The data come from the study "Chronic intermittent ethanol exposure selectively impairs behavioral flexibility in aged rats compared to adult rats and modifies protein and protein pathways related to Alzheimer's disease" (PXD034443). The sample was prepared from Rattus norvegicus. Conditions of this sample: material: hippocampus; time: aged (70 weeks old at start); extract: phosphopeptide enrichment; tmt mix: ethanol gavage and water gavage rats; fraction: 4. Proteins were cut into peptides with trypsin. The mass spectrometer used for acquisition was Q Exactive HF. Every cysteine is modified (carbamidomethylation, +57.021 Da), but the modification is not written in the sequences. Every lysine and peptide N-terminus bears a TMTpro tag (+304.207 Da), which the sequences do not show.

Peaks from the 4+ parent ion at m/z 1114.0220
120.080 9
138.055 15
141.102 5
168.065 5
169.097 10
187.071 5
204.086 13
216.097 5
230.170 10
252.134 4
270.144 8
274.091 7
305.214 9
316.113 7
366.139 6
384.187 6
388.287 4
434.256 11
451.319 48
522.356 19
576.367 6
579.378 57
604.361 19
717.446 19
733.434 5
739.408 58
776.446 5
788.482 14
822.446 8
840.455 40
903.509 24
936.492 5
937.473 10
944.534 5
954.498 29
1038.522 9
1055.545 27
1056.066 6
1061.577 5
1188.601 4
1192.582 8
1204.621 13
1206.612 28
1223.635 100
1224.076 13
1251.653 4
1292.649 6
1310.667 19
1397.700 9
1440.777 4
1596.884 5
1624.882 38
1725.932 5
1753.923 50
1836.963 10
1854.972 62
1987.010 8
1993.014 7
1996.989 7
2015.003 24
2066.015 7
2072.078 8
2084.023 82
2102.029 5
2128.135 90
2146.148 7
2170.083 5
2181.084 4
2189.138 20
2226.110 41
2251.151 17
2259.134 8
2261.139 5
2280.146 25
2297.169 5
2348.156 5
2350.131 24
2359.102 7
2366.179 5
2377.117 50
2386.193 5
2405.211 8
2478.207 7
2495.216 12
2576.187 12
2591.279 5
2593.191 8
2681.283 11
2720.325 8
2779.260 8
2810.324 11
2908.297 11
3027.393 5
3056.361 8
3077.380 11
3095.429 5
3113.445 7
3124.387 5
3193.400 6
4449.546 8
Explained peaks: 451.32 = y1 +K, 522.36 = y2 +A, 579.38 = y3 +G, 739.41 = y4 +C, 840.46 = y5 +T, 954.50 = y6 +N, 1055.55 = y7 +T, 1223.64 = y9 +PA, 1310.67 = y10 +S, 1397.70 = y11 +S, 434.26 = b1 +E, 604.36 = b3 +GI, 717.45 = b4 +L, 788.48 = b5 +A, 903.51 = b6 +D, 1192.58 = b8 +CE, 1624.88 = b9 +K, 1753.92 = b10 +E, 1854.97 = b11 +T, 2015.00 = b12 +C, 2102.03 = b13 +S, 3056.36 = b21, 822.45 = y5-H2O, 936.49 = y6-H2O, 937.47 = y6-NH3, 1038.52 = y7-NH3, 1206.61 = y9-NH3, 1292.65 = y10-H2O, 1836.96 = b11-H2O, 1996.99 = b12-H2O, 2084.02 = b13-H2O, 2181.08 = b14-H2O, 2280.15 = b15-H2O, 1224.08 = b16-H2O 2+, 2576.19 = b17-H2O, 576.37 = a3, 1596.88 = a9, 1725.93 = a10, 1987.01 = a12, 141.10 = int PA-CO, 169.10 = int PA, 187.07 = int AD, 216.10 = int TN, 252.13 = int PAT-H2O, 270.14 = int PAT, 316.11 = int EGE, 384.19 = int PATN, 120.08 = F immonium, 305.21 = intact tag
Match: EGILADCEKETCSPVS[Phospho]EGEEFSSPATNTCGAK
How sure: medium, 70%
Lower-ranked matches: EGILADCEKETCS[Phospho]PVSEGEEFSSPATNTCGAK - very low, 20%
Too few site-determining ions to place the modification firmly.
Protein match: Solute carrier family 7, member 14 (Slc7a14, D3ZSU3)
Species: Rattus norvegicus